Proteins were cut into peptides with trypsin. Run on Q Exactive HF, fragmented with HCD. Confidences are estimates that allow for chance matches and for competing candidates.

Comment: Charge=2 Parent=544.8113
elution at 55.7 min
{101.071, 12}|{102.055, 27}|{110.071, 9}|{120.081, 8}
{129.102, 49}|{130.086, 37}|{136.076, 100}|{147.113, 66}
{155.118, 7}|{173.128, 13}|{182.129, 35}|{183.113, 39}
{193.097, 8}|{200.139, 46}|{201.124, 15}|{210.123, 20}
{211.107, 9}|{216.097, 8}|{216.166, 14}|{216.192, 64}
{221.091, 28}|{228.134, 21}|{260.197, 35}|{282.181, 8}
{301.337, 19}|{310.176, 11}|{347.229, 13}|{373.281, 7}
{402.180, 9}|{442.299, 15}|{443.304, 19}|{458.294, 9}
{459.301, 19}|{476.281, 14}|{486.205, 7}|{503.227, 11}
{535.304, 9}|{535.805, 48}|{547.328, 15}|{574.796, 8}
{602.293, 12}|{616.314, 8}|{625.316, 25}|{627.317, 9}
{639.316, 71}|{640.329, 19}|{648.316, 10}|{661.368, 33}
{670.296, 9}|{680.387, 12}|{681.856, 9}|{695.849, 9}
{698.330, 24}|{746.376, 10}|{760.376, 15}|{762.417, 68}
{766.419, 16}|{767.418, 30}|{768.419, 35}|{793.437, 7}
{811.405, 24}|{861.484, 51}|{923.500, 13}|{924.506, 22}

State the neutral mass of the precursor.
That works out to 1087.608 Da: (m/z − 1.00728) × 2.

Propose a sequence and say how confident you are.
QVVTNACLIK
ID confidence: very high
Competing matches: nothing close

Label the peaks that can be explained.
- 101.071: a1
- 129.102: y1-H2O
- 130.086: y1-NH3
- 147.113: y1
- 200.139: a2
- 210.123: b2-H2O
- 211.107: b2-NH3
- 228.134: b2
- 260.197: y2
- 310.176: b3-NH3
- 373.281: y3
- 402.180: int. NACL
- 535.805: precursor-H2O²⁺
- 547.328: y5
- 661.368: y6
- 698.330: b7-H2O
- 762.417: y7
- 811.405: b8-H2O
- 861.484: y8

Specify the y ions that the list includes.
y1, y2, y3, y5, y6, y7 and y8.

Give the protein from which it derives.
Protein arginine N-methyltransferase 8 (Prmt8, Q6PAK3), residues 267 to 276.

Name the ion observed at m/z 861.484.
Peak m/z 861.484 -> y8: the last 8 residues (VTNACLIK), charge 1+.

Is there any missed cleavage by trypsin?
No, none.